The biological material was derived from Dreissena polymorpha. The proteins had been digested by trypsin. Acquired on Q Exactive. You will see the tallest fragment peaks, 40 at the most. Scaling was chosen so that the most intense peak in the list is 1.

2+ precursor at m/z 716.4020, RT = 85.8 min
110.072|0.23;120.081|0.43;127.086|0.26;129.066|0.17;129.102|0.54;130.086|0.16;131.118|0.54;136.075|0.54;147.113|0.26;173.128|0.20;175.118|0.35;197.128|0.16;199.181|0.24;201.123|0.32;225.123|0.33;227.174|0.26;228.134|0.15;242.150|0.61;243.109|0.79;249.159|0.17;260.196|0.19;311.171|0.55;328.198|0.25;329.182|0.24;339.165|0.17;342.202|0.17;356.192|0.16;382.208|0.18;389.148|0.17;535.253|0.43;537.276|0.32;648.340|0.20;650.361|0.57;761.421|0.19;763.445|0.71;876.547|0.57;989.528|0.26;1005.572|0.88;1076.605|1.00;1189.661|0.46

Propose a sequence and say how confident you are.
{"AGNLAELLINFTR": "99%"}

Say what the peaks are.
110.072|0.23 none;120.081|0.43 imm. F;127.086|0.26 none;129.066|0.17 b_2;129.102|0.54 none;130.086|0.16 none;131.118|0.54 none;136.075|0.54 none;147.113|0.26 none;173.128|0.20 none;175.118|0.35 y_1;197.128|0.16 none;199.181|0.24 internal LL-CO;201.123|0.32 none;225.123|0.33 none;227.174|0.26 internal LL;228.134|0.15 internal NL;242.150|0.61 none;243.109|0.79 b_3;249.159|0.17 none;260.196|0.19 none;311.171|0.55 none;328.198|0.25 a_4;329.182|0.24 none;339.165|0.17 b_4-NH3;342.202|0.17 none;356.192|0.16 b_4;382.208|0.18 none;389.148|0.17 none;535.253|0.43 none;537.276|0.32 y_4;648.340|0.20 none;650.361|0.57 y_5;761.421|0.19 none;763.445|0.71 y_6;876.547|0.57 none;989.528|0.26 none;1005.572|0.88 y_8;1076.605|1.00 y_9;1189.661|0.46 none
Looks chimeric with: LQSLIDLIC(+57.02)DIK (2+), giving y_1 147.113, b_2 242.150, y_2 260.196, b_3 329.182, y_4 535.253, y_5 648.340, y_6 761.421, y_8 989.528